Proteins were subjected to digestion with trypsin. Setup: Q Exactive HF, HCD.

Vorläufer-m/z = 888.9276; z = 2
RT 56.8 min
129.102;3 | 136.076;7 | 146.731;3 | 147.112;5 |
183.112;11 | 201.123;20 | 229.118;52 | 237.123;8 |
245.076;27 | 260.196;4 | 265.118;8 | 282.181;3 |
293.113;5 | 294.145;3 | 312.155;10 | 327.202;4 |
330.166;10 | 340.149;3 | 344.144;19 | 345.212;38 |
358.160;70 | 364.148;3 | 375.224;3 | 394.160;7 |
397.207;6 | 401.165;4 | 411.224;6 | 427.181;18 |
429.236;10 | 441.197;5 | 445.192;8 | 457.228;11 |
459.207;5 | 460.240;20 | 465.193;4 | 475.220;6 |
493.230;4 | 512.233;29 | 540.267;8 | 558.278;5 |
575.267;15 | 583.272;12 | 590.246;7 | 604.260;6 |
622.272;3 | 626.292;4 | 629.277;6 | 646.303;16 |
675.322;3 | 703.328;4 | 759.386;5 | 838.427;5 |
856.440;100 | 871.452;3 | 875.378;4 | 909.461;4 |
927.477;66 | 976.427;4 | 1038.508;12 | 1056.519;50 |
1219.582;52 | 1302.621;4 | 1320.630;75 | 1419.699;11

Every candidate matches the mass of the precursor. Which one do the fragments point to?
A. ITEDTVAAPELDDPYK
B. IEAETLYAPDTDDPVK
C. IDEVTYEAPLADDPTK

C (IDEVTYEAPLADDPTK). Number of matched b and y ions: 2 for A, 1 for B and 16 for C.

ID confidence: 0.99
Fragment ions:
mz,ion
147.11,y1+
345.21,y3+
460.24,y4+
575.27,y5+
646.30,y6+
759.39,y7+
856.44,y8+
927.48,y9+
1056.52,y10+
1219.58,y11+
1320.63,y12+
1419.70,y13+
229.12,b2+
358.16,b3+
457.23,b4+
558.28,b5+
129.10,y1-H2O+
327.20,y3-H2O+
629.28,y6-NH3+
838.43,y8-H2O+
909.46,y9-H2O+
1038.51,y10-H2O+
1302.62,y12-H2O+
340.15,b3-H2O+
540.27,b5-H2O+
703.33,b6-H2O+
201.12,a2+
330.17,a3+
429.24,a4+
237.12,int TY-CO
245.08,int DE
265.12,int TY
282.18,int APL
293.11,int YE
344.14,int DEV
364.15,int YEA
394.16,int TYE
397.21,int PLAD
411.22,int EAPL
445.19,int DEVT
493.23,int EVTY
512.23,int PLADD
136.08,Y immonium